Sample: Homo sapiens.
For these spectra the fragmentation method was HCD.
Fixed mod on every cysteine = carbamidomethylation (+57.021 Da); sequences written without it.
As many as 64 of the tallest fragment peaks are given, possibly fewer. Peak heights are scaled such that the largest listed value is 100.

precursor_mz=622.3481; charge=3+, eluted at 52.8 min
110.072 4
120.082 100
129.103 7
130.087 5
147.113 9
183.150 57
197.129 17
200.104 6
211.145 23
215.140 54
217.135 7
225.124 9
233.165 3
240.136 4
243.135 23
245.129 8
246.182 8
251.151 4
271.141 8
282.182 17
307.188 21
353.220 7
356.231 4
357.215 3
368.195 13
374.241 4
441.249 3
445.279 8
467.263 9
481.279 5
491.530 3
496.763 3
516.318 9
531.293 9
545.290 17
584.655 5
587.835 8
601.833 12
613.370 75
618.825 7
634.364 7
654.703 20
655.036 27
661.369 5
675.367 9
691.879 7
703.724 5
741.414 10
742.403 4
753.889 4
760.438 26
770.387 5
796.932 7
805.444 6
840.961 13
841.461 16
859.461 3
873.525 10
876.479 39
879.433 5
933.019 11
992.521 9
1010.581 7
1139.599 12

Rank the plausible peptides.
IAAQVDKEHLFPAAQVK, probability 99%

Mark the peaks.
- y_1, 147.113
- y_2, 246.182
- y_3, 374.241
- y_4, 445.279
- y_5, 516.318
- y_6, 613.370
- y_6²⁺, 307.188
- y_7, 760.438
- y_8, 873.525
- y_9, 1010.581
- y_11²⁺, 634.364
- y_12²⁺, 691.879
- y_13²⁺, 741.414
- y_14²⁺, 805.444
- y_15²⁺, 840.961
- y_16²⁺, 876.479
- y_16³⁺, 584.655
- b_9, 992.521
- b_9²⁺, 496.763
- b_12²⁺, 675.367
- y_1-H2O, 129.103
- y_1-NH3, 130.087
- y_3-H2O, 356.231
- y_3-NH3, 357.215
- y_14-NH3²⁺, 796.932
- parent²⁺, 933.019
- internal-AQ, 200.104
- internal-FP-CO, 217.135
- internal-PAA, 240.136
- internal-FP, 245.129
- internal-HL, 251.151
- internal-AAQ, 271.141
- internal-PAAQ, 368.195
- internal-PAAQV, 467.263
- imm. H, 110.072
- imm. F, 120.082
- y_15²⁺ M+1, 841.461